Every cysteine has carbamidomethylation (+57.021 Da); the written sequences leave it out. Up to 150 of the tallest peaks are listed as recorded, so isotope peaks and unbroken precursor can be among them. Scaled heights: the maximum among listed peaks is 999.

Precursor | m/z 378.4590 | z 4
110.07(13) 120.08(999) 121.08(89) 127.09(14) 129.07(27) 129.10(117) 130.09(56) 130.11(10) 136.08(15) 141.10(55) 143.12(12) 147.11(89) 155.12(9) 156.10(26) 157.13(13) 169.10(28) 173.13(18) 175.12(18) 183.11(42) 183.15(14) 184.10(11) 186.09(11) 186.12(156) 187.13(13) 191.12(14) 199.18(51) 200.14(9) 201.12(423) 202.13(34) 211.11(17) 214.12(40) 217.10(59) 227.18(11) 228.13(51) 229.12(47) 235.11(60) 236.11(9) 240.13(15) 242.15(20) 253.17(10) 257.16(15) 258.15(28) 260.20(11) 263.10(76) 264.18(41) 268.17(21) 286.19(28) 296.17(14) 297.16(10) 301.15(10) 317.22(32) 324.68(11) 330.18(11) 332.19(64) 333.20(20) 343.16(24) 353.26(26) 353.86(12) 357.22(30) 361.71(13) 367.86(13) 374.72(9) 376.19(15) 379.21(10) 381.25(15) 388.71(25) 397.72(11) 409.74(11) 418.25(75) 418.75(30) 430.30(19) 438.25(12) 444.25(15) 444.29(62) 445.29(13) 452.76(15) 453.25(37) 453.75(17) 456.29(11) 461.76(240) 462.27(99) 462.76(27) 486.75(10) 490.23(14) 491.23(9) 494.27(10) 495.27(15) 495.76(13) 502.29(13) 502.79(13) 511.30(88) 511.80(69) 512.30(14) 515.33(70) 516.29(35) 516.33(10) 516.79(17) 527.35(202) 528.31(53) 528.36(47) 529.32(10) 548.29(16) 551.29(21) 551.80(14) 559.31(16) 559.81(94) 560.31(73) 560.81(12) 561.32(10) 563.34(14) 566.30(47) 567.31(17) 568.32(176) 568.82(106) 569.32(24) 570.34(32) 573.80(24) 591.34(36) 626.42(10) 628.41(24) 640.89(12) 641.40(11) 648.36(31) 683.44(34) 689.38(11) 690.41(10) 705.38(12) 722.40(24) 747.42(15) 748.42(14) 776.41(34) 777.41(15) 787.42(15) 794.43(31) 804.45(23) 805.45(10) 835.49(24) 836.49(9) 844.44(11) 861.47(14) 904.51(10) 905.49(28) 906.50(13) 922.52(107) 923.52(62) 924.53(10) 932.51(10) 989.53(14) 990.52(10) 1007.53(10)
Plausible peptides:
* FDINVSLRPHGQK, 99%
Modifications: none | Theoretical neutral mass: 1509.8052 Da
Matched peaks: [(110.07, "imm(H)"), (120.08, "imm(F)"), (121.08, "imm(F) M+1"), (129.10, "y1-H2O"), (130.09, "y1-NH3"), (130.11, "y1-H2O M+1"), (147.11, "y1"), (173.13, "internal SL-CO"), (183.11, "internal SL-H2O"), (186.09, "internal GQ"), (186.12, "internal NV-CO"), (187.13, "internal NV-CO M+1"), (200.14, "internal IN-CO"), (201.12, "internal SL"), (202.13, "internal SL M+1"), (214.12, "internal NV"), (228.13, "internal IN"), (229.12, "internal DI"), (235.11, "a2"), (236.11, "a2 M+1"), (257.16, "y2-H2O"), (258.15, "y2-NH3"), (263.10, "b2"), (301.15, "internal NVS"), (332.19, "y3"), (333.20, "y3 M+1"), (343.16, "internal DIN"), (357.22, "internal SLR"), (361.71, "y6 2+"), (376.19, "b3"), (409.74, "y7-NH3 2+"), (418.25, "y7 2+"), (418.75, "y7 2+ M+1"), (452.76, "y8-H2O 2+"), (453.25, "y8-NH3 2+"), (453.75, "y8-NH3 2+ M+1"), (456.29, "internal VSLR"), (461.76, "y8 2+"), (462.27, "y8 2+ M+1"), (462.76, "y8 2+ M+2"), (490.23, "b4"), (491.23, "b4 M+1"), (502.29, "y9-H2O 2+"), (502.79, "y9-NH3 2+"), (511.30, "y9 2+"), (511.80, "y9 2+ M+1"), (512.30, "y9 2+ M+2"), (559.31, "y10-H2O 2+"), (559.81, "y10-NH3 2+"), (560.31, "y10-NH3 2+ M+1"), (560.81, "y10-NH3 2+ M+2"), (561.32, "y10-NH3 2+ M+3"), (566.30, "y5"), (567.31, "y5 M+1"), (568.32, "y10 2+"), (568.82, "y10 2+ M+1"), (569.32, "y10 2+ M+2"), (705.38, "y6-NH3"), (722.40, "y6"), (835.49, "y7"), (836.49, "y7 M+1"), (904.51, "y8-H2O"), (905.49, "y8-NH3"), (906.50, "y8-NH3 M+1"), (922.52, "y8"), (923.52, "y8 M+1"), (924.53, "y8 M+2")]

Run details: The protein sample was treated with trypsin for digestion. Acquisition: HCD on Orbitrap Exploris 480.